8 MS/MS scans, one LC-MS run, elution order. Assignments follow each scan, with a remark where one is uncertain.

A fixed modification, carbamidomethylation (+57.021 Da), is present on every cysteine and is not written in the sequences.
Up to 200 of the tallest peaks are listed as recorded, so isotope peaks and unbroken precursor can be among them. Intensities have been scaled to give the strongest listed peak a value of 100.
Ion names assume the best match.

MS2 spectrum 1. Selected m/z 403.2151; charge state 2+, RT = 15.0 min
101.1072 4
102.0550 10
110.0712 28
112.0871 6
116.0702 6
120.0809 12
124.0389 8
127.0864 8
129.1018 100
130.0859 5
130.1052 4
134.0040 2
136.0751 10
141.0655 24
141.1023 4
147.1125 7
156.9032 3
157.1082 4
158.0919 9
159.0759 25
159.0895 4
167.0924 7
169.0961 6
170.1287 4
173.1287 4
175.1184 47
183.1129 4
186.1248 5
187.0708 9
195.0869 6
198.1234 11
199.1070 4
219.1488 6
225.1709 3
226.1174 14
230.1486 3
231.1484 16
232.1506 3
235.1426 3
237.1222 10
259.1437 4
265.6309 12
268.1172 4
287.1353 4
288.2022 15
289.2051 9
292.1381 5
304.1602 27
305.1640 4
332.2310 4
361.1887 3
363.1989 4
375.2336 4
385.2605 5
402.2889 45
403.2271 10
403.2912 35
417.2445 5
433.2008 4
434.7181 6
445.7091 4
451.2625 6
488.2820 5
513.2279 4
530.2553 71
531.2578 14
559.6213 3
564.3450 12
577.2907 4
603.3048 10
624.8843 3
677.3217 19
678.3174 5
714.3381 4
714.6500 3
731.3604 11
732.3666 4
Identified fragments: no ion series assigned
Peptide call: not identified

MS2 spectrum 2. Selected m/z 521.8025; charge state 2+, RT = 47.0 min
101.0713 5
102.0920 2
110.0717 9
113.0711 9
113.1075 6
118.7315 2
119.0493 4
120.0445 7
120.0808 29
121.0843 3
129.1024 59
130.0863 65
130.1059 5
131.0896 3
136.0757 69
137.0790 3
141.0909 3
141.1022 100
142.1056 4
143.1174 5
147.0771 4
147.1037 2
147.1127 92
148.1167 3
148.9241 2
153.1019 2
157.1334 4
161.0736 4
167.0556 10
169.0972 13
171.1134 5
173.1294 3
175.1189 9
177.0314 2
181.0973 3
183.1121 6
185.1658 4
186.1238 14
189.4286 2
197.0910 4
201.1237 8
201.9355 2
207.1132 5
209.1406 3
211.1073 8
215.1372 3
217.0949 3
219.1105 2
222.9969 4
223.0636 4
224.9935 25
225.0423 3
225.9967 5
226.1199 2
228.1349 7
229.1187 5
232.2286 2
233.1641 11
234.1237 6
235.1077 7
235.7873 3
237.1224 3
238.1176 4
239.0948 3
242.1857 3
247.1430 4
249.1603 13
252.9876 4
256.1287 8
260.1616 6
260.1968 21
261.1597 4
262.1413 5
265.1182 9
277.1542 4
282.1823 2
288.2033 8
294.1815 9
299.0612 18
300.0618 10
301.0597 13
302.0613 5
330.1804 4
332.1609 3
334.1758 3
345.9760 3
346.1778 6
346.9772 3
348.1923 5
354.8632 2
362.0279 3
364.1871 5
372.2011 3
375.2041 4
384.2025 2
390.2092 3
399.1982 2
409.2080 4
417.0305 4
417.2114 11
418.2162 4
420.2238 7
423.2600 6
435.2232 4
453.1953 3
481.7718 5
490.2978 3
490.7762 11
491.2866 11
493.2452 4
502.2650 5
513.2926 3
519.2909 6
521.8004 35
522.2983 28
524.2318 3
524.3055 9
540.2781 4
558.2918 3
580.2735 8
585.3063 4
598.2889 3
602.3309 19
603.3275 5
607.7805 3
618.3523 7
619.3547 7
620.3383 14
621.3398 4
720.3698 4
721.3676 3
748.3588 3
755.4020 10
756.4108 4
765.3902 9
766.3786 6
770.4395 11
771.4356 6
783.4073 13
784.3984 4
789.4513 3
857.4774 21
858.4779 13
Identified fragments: {"101.0713": "imm(Q)", "129.1024": "y1-H2O", "130.0863": "y1-NH3", "130.1059": "y1-H2O 13C", "131.0896": "y1-NH3 13C", "136.0757": "imm(Y)", "137.0790": "imm(Y) 13C", "147.1127": "y1", "148.1167": "y1 13C", "242.1857": "y2-H2O", "260.1968": "y2", "423.2600": "y3", "502.2650": "b4-NH3", "513.2926": "p-NH3^2", "519.2909": "b4", "521.8004": "p^2", "522.2983": "p^2 13C", "524.3055": "y4", "602.3309": "b5-H2O", "620.3383": "b5", "621.3398": "b5 13C", "765.3902": "b6-H2O", "766.3786": "b6-NH3", "783.4073": "b6"}
Peptide call: KVYQTYLK
ID confidence: 55%
Also possible: something else, 45%

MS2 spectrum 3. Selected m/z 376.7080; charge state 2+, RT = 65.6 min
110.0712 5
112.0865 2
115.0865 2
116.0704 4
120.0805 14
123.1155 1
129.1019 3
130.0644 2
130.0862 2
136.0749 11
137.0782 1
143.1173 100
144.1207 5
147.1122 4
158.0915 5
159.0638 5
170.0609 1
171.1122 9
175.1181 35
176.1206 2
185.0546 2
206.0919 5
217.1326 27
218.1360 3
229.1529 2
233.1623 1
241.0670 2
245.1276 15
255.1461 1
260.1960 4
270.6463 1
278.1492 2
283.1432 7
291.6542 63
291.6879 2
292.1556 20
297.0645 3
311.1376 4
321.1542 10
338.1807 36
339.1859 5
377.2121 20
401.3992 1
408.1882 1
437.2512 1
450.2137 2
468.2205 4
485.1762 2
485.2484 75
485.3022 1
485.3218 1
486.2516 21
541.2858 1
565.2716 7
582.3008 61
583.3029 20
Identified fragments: no ion series assigned
Peptide call: unknown

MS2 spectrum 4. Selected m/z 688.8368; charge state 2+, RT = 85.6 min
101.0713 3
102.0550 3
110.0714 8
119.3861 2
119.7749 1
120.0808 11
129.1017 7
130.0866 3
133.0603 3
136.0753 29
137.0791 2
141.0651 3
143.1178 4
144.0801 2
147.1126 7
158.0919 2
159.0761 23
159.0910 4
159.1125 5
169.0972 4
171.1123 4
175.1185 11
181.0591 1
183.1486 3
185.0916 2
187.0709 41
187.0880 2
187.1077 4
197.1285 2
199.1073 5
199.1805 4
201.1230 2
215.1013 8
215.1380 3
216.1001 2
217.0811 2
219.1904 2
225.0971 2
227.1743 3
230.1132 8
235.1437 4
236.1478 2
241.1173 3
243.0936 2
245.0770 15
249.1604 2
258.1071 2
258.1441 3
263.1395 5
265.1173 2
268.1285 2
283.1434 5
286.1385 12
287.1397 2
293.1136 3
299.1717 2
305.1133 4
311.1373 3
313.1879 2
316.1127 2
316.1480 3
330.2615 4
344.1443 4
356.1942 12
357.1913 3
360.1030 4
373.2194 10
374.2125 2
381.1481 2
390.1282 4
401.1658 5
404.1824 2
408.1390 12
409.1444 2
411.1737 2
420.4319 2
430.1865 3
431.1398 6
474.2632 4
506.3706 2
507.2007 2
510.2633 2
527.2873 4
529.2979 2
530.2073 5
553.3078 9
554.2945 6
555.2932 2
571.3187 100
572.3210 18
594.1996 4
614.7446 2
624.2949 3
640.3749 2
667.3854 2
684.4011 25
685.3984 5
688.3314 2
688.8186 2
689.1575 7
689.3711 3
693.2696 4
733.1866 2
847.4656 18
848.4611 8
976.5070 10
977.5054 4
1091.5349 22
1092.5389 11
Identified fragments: no ion series assigned
Peptide call: unknown

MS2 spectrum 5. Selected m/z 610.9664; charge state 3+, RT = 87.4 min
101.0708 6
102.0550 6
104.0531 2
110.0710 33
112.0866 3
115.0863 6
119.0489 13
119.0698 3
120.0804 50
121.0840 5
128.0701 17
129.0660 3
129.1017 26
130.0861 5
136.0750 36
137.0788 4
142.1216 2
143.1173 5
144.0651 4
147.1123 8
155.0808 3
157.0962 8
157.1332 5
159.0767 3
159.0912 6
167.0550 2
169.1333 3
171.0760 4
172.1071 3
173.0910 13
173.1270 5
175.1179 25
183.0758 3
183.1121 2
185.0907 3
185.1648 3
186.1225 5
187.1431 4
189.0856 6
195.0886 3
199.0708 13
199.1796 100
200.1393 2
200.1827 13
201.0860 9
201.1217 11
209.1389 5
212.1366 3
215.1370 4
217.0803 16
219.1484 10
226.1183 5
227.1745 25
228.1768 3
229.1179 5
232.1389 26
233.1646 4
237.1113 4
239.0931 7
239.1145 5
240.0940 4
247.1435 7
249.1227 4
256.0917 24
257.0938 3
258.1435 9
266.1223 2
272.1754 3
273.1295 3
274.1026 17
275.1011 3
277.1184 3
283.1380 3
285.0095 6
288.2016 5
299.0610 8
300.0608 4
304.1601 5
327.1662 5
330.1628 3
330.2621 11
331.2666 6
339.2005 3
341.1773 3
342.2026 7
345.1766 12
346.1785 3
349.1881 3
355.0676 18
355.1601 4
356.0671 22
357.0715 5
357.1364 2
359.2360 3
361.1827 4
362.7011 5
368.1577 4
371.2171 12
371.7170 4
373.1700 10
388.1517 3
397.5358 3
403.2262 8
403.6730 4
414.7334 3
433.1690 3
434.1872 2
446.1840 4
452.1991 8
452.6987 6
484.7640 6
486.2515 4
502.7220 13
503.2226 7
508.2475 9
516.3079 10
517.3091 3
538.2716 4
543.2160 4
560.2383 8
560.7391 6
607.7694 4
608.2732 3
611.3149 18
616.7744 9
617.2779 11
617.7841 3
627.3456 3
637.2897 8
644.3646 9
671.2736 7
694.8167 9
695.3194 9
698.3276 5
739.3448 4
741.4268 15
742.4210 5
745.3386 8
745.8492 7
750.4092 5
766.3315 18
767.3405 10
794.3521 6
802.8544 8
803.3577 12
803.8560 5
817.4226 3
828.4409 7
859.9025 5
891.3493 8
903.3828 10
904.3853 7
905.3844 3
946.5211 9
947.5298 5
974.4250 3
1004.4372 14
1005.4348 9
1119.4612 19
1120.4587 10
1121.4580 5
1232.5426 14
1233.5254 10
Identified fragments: no ion series assigned
Peptide call: unassigned

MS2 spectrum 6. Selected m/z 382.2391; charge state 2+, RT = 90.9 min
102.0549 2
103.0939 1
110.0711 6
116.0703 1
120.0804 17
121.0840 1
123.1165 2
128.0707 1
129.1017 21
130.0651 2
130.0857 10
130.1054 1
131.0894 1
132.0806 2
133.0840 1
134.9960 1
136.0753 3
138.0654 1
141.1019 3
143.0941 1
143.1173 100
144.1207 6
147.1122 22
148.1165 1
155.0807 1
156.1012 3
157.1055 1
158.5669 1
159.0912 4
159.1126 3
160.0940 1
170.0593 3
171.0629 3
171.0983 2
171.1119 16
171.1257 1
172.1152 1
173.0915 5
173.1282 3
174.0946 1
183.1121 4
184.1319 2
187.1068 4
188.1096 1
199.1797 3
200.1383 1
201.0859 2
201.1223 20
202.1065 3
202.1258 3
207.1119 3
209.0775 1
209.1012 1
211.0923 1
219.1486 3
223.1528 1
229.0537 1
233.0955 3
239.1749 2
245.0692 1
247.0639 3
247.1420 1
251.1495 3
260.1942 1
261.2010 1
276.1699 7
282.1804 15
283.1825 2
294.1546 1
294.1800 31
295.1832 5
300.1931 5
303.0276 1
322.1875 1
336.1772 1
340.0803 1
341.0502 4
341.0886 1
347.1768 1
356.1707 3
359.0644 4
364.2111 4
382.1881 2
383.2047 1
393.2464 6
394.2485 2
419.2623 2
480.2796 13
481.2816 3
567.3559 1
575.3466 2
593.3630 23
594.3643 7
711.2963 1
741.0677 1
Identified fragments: no ion series assigned
Peptide call: unidentified

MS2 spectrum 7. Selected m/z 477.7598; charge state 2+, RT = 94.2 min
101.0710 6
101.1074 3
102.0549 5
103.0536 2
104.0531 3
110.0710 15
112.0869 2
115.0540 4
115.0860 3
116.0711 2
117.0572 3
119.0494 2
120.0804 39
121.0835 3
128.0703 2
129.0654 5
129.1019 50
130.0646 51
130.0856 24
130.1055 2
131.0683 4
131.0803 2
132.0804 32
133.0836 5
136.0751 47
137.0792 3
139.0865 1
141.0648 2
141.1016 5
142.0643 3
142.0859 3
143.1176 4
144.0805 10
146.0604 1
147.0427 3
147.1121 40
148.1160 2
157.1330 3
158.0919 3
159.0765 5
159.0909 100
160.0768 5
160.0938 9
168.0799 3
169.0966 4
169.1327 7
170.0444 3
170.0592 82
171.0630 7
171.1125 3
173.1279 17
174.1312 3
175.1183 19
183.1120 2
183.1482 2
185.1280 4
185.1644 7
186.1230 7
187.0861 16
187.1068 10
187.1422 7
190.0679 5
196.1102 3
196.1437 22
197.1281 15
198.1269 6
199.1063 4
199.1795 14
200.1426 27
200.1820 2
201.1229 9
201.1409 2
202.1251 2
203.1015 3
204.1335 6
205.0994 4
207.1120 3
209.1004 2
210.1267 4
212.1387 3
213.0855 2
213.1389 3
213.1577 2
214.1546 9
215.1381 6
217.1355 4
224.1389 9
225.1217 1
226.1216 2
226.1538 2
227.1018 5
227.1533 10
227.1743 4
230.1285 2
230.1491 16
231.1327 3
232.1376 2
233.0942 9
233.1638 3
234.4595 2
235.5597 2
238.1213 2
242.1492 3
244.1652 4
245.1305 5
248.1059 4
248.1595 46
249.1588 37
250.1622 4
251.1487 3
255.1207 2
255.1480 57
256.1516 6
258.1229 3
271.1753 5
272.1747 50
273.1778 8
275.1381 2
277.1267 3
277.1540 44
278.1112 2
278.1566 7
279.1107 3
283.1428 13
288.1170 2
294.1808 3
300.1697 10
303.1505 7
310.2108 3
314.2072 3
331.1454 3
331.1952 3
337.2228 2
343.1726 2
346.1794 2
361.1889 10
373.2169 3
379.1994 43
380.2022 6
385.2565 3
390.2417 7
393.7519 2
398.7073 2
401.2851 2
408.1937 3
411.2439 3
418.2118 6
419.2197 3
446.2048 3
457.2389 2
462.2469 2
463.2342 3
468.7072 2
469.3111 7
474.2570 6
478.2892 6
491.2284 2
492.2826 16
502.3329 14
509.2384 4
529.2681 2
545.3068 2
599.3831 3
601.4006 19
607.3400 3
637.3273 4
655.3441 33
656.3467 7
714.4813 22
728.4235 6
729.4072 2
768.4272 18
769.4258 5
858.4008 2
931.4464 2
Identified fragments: {"101.1074": "imm(K)", "104.0531": "imm(M)", "129.1019": "y1-H2O", "130.0856": "y1-NH3", "130.1055": "y1-H2O 13C", "136.0751": "imm(Y)", "137.0792": "imm(Y) 13C", "147.1121": "y1", "148.1160": "y1 13C", "159.0909": "imm(W)", "160.0938": "imm(W) 13C", "230.1491": "y2-H2O", "231.1327": "y2-NH3", "248.1595": "y2", "272.1747": "a2", "273.1778": "a2 13C", "300.1697": "b2", "346.1794": "int. IMT", "361.1889": "y3-H2O", "379.1994": "y3", "380.2022": "y3 13C", "408.1937": "int. YIM", "463.2342": "b3", "492.2826": "y4", "509.2384": "int. YIMT", "655.3441": "y5", "656.3467": "y5 13C", "768.4272": "y6", "769.4258": "y6 13C"}
Peptide call: WLYIMTK
ID confidence: 95%

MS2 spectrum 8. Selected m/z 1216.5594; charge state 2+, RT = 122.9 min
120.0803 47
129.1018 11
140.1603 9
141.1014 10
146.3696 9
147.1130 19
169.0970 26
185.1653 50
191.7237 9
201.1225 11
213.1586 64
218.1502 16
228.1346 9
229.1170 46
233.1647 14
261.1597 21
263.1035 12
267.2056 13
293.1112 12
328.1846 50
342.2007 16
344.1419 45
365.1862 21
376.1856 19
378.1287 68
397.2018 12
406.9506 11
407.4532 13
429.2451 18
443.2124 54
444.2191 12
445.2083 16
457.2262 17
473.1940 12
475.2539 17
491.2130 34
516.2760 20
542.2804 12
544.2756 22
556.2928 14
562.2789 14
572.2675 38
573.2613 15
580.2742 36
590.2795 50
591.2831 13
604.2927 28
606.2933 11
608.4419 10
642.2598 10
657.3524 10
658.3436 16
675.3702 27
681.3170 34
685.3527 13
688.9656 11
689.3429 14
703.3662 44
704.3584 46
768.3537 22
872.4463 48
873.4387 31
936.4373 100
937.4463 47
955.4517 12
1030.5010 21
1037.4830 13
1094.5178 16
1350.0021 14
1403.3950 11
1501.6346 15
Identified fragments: no ion series assigned
Peptide call: not identified

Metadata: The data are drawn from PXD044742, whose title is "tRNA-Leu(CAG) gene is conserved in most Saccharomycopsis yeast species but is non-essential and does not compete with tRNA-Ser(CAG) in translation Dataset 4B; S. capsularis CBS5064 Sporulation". The analysed material came from Saccharomycopsis capsularis. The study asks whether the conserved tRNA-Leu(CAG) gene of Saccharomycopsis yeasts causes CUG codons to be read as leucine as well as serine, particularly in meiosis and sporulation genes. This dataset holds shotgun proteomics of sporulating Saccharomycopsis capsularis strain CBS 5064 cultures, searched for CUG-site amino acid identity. Conditions of this sample: strain: CBS 5064; material: cells; treatment: sporulation conditions; medium: YM agar; time: 24 days at 25 °C. Enzyme: trypsin. The fragmentation method was HCD, and the measurements were made on Q Exactive.